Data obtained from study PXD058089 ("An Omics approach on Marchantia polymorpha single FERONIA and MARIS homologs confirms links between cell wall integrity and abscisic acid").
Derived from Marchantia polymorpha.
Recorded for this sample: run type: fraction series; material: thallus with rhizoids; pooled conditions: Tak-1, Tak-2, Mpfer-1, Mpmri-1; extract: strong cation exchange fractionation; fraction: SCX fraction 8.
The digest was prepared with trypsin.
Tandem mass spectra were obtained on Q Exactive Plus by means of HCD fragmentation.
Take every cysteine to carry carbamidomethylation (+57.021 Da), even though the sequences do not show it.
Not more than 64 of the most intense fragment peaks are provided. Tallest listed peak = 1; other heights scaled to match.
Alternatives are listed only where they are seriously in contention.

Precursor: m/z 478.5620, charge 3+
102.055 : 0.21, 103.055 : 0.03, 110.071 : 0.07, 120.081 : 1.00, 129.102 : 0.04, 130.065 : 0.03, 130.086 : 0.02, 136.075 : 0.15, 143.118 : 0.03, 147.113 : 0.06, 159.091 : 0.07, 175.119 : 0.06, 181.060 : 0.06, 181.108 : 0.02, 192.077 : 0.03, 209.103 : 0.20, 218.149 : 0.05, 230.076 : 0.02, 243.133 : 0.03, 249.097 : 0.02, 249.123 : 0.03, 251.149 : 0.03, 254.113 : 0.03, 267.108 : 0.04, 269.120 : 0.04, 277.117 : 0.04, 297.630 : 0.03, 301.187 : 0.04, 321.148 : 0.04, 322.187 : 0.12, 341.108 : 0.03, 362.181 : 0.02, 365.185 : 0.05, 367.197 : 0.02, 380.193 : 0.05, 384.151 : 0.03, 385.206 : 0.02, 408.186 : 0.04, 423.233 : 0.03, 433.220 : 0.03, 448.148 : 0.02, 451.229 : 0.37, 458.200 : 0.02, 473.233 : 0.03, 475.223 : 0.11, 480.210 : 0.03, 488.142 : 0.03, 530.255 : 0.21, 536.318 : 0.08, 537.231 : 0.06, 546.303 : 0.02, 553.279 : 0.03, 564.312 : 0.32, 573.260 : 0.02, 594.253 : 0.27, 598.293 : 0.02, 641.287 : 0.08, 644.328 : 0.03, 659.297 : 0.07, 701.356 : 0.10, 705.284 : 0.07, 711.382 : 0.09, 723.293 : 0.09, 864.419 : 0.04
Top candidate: AHLEIFEGGDM[Oxidation]AK
Conf.: almost certain
Modified residues: oxidation on M11
Theoretical neutral mass: 1432.6657 Da
Precursor error: -1.0 ppm
Explained intensity: 76%
Cleavages seen: 11 of 12
Peak labels: 102.055 (Imm-E); 110.071 (Imm-H); 120.081 (Imm-F); 129.102 (y(1)-H2O); 130.086 (y(1)-NH3); 147.113 (y(1)); 181.108 (a(2)); 209.103 (b(2)); 218.149 (y(2)); 230.076 (int. GGD); 243.133 (int. LE); 249.123 (int. FE-CO); 251.149 (int. HL); 269.120 (y(5)²⁺); 277.117 (int. FE); 297.630 (y(6)²⁺); 301.187 (y(3)-CH4SO); 322.187 (b(3)); 362.181 (int. HLE-H2O); 365.185 (y(3)); 380.193 (int. HLE); 423.233 (a(4)); 433.220 (b(4)-H2O); 451.229 (b(4)); 473.233 (y(5)-CH4SO); 480.210 (y(4)); 530.255 (y(6)-CH4SO); 536.318 (a(5)); 537.231 (y(5)); 546.303 (b(5)-H2O); 564.312 (b(5)); 594.253 (y(6)); 659.297 (y(7)-CH4SO); 705.284 (y(7)-H2O); 711.382 (b(6)); 723.293 (y(7))